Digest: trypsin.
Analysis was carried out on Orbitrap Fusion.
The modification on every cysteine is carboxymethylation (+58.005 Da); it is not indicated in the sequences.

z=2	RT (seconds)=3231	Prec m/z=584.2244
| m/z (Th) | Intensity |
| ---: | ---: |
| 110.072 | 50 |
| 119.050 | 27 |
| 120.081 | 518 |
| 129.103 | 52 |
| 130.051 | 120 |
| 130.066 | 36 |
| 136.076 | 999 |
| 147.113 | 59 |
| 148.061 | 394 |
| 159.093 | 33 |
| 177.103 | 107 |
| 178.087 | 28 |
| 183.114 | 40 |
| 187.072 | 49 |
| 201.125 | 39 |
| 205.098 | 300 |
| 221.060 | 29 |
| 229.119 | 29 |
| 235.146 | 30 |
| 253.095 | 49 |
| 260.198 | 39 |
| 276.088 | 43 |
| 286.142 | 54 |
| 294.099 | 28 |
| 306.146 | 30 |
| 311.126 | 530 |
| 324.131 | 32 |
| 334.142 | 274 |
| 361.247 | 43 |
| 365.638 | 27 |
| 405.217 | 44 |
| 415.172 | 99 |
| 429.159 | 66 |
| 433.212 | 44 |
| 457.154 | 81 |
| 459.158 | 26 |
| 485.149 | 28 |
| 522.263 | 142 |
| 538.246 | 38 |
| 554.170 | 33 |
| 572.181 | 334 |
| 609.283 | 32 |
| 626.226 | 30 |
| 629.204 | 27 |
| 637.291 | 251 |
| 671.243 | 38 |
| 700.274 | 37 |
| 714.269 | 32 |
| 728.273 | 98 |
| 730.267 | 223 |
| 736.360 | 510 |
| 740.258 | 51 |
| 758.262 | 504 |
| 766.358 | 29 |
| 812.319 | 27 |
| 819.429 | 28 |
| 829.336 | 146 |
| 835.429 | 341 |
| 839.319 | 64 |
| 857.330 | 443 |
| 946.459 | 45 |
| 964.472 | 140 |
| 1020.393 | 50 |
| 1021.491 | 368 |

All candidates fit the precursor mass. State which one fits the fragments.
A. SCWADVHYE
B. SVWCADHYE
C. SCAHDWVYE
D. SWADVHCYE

C. How many b and y ions does each candidate match? 5 for A, 5 for B, 7 for C and 5 for D.

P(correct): 0.99
Assigned peaks:
m/z 110.072: immonium H
m/z 130.051: y1-H2O
m/z 136.076: immonium Y
m/z 148.061: y1
m/z 159.093: immonium W
m/z 221.060: a2
m/z 253.095: internal HD
m/z 311.126: y2
m/z 324.131: internal AHD
m/z 429.159: a4
m/z 457.154: b4
m/z 485.149: internal CAHD
m/z 538.246: internal HDWV
m/z 554.170: b5-H2O
m/z 572.181: b5
m/z 730.267: a6
m/z 740.258: b6-H2O
m/z 758.262: b6
m/z 829.336: a7
m/z 839.319: b7-H2O
m/z 857.330: b7
m/z 1020.393: b8